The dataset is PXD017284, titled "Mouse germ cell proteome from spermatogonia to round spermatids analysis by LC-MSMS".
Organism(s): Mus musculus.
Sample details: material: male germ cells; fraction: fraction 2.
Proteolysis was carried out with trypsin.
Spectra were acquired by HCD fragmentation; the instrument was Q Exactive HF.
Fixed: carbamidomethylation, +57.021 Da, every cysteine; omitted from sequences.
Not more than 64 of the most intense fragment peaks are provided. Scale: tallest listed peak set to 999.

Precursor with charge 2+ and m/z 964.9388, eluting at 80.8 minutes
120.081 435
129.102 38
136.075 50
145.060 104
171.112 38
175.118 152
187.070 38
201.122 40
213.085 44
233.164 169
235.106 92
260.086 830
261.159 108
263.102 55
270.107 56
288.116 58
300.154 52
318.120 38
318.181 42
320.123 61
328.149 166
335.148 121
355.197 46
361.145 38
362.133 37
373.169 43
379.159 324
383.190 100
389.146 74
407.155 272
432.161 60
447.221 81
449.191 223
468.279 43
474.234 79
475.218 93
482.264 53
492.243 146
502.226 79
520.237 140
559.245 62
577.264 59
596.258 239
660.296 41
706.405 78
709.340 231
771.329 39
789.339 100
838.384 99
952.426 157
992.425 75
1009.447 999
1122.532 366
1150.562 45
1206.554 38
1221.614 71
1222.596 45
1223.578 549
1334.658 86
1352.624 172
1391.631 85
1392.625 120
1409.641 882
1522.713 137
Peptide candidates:
  SGDFLGETIGNELFNCR, 99%
Modified residues: only the fixed ones
Monoisotopic mass: 1927.8734 Da
Precursor mass error: -5.4 ppm
Share of listed intensity explained: 87%
Backbone bonds with an ion: 15 of 16
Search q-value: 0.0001
Protein: Ubiquitin carboxyl-terminal hydrolase 34 (Usp34, Q6ZQ93)
Location: 752-768
Organism: Mus musculus
Stretches of unproven order: S1-G2
Labelled peaks:
120.081  F immonium
145.060  b2
171.112  int. LG
175.118  y1
187.070  int. GE
233.164  int. FL-CO
235.106  int. DF-CO
260.086  b3
261.159  int. FL
263.102  int. DF
270.107  int. GET-H2O
288.116  int. GET
300.154  int. LGE
318.120  y2-NH3
318.181  int. FLG
320.123  int. GDF
335.148  y2
379.159  a4
389.146  b4-H2O
407.155  b4
432.161  y3-NH3
447.221  int. FLGE
449.191  y3
492.243  a5
502.226  b5-H2O
520.237  b5
559.245  b6-H2O
577.264  b6
596.258  y4
709.340  y5
789.339  b8-H2O
838.384  y6
952.426  y7
992.425  y8-NH3
1009.447  y8
1122.532  y9
1206.554  y10-NH3
1223.578  y10
1352.624  y11
1391.631  y12-H2O
1392.625  y12-NH3
1409.641  y12
1522.713  y13